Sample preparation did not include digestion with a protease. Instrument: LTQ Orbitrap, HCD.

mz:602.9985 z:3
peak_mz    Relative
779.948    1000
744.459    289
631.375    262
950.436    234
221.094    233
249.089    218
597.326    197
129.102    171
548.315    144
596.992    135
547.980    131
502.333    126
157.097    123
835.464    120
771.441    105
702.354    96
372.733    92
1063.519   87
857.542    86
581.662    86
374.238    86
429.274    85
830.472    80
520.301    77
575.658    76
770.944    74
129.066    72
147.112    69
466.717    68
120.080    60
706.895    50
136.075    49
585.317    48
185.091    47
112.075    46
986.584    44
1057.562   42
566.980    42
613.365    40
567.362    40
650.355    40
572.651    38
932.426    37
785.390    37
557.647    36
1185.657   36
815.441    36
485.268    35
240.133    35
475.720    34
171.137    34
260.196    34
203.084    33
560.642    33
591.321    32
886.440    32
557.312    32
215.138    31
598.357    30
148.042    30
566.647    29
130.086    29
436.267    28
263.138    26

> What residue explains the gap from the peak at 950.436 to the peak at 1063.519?
For a gap of 113.083, the match is leucine or isoleucine (L/I), with residue mass 113.084.

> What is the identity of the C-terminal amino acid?
Lysine [K].

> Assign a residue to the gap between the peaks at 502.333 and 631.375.
Observed 129.042, residue mass 129.043, matched to glutamate (E).

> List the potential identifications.
M(+15.99)TPTRFAEIIEKNLK
Confidence: firm
Could also be: none

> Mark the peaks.
y13^2+ (779.948), y6 (744.459), y5 (631.375), b8 (950.436), a2 (221.094), b2 (249.089), precursor-NH3^3+ (597.326), y1-H2O (129.102), precursor-H2O^3+ (596.992), y4 (502.333), y13-NH3^2+ (771.441), PTRFAE internal (702.354), y6^2+ (372.733), b9 (1063.519), y7 (857.542), precursor-CH4SO^3+ (581.662), y3 (374.238), y7^2+ (429.274), y14^2+ (830.472), y13^3+ (520.301), y13-H2O^2+ (770.944), y1 (147.112), b8-H2O^2+ (466.717), immonium F (120.080), b2-CH4SO (185.091), y8 (986.584), y5-H2O (613.365), b8-H2O (932.426), IEKN internal (485.268), b8^2+ (475.720), y2 (260.196), b8-CH4SO (886.440), y1-NH3 (130.086)